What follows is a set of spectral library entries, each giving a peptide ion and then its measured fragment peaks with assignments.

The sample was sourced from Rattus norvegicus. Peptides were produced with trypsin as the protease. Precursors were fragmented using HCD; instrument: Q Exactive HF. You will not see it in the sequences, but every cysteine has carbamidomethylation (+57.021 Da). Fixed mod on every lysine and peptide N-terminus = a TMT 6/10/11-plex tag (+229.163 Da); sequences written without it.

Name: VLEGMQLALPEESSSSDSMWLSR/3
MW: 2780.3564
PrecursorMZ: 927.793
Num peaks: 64
103.053 100
103.061 27
103.164 24
103.172 6
104.053 6 imm M
120.081 5
218.119 20
227.103 9
229.119 5
230.170 14 cleaved tag
262.151 5 y_2
332.159 5
356.146 6
376.276 28
380.219 6
443.184 5
444.247 7
457.299 6
458.723 7
477.323 11
500.790 9
505.320 15
561.314 8 y_4
562.745 20
588.293 5
612.283 11
612.776 5 y_11-H2O++
624.393 13
628.389 13 b_4
636.355 15
637.367 6
661.820 9
671.358 6
699.354 5
716.355 6
724.459 6
737.395 15
759.434 6 b_5
770.380 7
773.391 5
779.390 7 y_6
813.414 14
814.418 78
823.526 7
838.451 14
840.382 5
887.485 25 b_6
981.451 6 y_8
985.532 25
1000.569 9 b_7
1068.486 6 y_9
1071.610 22 b_8
1084.589 6
1124.489 20
1141.613 6
1142.634 5
1184.705 15 b_9
1185.693 10
1223.548 17
1242.574 8
1266.696 14
1322.621 9
1451.660 5
1597.673 25 y_14
Certainty: 0.99

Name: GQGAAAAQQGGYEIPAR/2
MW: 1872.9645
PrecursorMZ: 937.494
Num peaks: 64
104.163 51
104.218 46
104.227 16
104.275 34
104.284 15
112.087 14 imm R-NH3
138.056 16
169.098 9 int(PA)
173.151 9
175.120 46 y_1
204.087 11
230.171 76 cleaved tag
232.091 12
259.198 9 a_1
287.193 34 b_1
304.294 30
326.183 65 y_3-NH3
331.220 23
343.210 100 y_3
387.257 24 a_2
398.641 9
412.822 12
415.253 47 b_2
444.303 37
456.296 85 y_4
472.274 29 b_3
515.315 12 a_4
543.308 63 b_4
572.362 41
614.348 50 b_5
629.386 12
685.387 56 b_6
688.402 11
691.835 12
756.423 49 b_7
757.435 53
780.445 20
839.482 10
849.456 17
862.444 35 y_8
867.478 60
884.478 36 b_8
892.516 13
910.511 47
920.508 48
921.492 20
928.493 19 p-H2O++
928.976 62 p-NH3++
990.509 19 y_9
1012.534 31 b_9
1118.567 27 y_10
1189.596 37 y_11
1260.638 33 y_12
1261.659 20
1331.672 30 y_13
1402.695 12 y_14
1418.688 63 b_13
1459.705 31
1460.737 32
1531.768 44 b_14
1644.803 14
1645.822 16
1715.827 16
1716.855 53
Certainty: 0.99